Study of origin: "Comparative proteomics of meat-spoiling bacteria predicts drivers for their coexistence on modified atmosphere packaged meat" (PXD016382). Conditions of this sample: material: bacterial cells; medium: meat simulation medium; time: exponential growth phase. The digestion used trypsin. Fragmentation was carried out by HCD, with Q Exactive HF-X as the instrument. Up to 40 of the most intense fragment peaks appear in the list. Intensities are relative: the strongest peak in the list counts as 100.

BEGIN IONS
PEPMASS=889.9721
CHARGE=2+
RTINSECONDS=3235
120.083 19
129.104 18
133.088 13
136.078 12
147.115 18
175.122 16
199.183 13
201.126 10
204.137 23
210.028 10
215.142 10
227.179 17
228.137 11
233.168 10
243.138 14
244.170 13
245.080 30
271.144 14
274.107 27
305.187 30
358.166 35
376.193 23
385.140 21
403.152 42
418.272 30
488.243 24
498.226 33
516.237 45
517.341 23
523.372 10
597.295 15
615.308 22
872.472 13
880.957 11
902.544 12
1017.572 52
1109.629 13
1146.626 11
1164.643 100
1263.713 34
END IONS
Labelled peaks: y1 147.12, y2 204.14, y3 305.19, y4 418.27, y5 517.34, y9 902.54, y10 1017.57, y11 1164.64, y12 1263.71, b3 274.11, b4 403.15, b5 516.24, b6 615.31, y1-H2O 129.10, y11-H2O 1146.63, b4-H2O 385.14, b5-H2O 498.23, b6-H2O 597.30, a5 488.24, internal TV 201.13, internal LT 215.14, internal EL 243.14, internal DE 245.08, internal DEL 358.17, imm. F 120.08
Plausible peptides:
  SADELVFN(deam)GQTVVLTGK | near certain, 99%
Molecular formula: C78H127N19O28
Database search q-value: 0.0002
Protein: DNA ligase (ligA, A0A1D2LXL3)
Location: 585-601
Protein's organism: Brochothrix thermosphacta
Neutral mass: 1777.930 Da